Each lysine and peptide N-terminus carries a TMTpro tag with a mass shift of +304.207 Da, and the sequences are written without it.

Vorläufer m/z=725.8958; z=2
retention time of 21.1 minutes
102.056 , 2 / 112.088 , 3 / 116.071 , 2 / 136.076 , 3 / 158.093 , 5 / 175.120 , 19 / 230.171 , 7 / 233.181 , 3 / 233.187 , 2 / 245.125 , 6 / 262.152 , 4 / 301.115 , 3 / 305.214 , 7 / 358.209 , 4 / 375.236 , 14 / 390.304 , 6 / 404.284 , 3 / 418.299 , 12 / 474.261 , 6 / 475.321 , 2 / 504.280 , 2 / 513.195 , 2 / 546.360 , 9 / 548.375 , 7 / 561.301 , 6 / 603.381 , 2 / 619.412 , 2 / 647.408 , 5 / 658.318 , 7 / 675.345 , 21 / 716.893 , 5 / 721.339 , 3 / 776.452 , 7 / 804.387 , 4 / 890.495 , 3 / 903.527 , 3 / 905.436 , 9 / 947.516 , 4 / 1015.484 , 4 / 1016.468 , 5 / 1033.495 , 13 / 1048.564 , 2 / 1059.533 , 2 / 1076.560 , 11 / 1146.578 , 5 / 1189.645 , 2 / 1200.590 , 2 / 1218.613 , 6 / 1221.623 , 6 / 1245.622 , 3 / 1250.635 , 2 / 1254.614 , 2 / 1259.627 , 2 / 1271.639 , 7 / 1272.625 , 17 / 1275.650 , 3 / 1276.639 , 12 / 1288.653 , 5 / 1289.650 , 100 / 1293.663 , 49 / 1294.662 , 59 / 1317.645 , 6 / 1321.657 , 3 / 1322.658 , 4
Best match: LQTENGELSR (99%)
Formula: C54[13C]7H104N16[15N]2O22 | Precursor error: +1.5 ppm | Matched intensity: 38% | Bond coverage: 9 of 9 | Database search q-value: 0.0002 | Protein's organism: Mus musculus | Precursor neutral mass: 1449.777 Da | Residues the ladder does not order: none
Interpreted peaks:
| m/z | ion |
|---|---|
| 175.120 | y1 |
| 262.152 | y2 |
| 375.236 | y3 |
| 504.280 | y4 |
| 561.301 | y5 |
| 675.345 | y6 |
| 804.387 | y7 |
| 905.436 | y8 |
| 1033.495 | y9 |
| 418.299 | b1 |
| 546.360 | b2 |
| 647.408 | b3 |
| 776.452 | b4 |
| 890.495 | b5 |
| 947.516 | b6 |
| 1076.560 | b7 |
| 1189.645 | b8 |
| 158.093 | y1-NH3 |
| 245.125 | y2-NH3 |
| 358.209 | y3-NH3 |
| 658.318 | y6-NH3 |
| 1015.484 | y9-H2O |
| 1016.468 | y9-NH3 |
| 1059.533 | b7-NH3 |
| 390.304 | a1 |
| 619.412 | a3 |
| 1048.564 | a7 |
| 716.893 | precursor-H2O++ |
| 301.115 | internal ENG |
| 102.056 | imm. E |
| 112.088 | imm. R-NH3 |
| 305.214 | tag ion |

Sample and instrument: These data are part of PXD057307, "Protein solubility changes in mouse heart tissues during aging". Biological source: Mus musculus. Conditions of this sample: material: heart tissue; fraction: 40. The digestion used trypsin. Spectra were acquired by HCD fragmentation; the instrument was Q Exactive HF.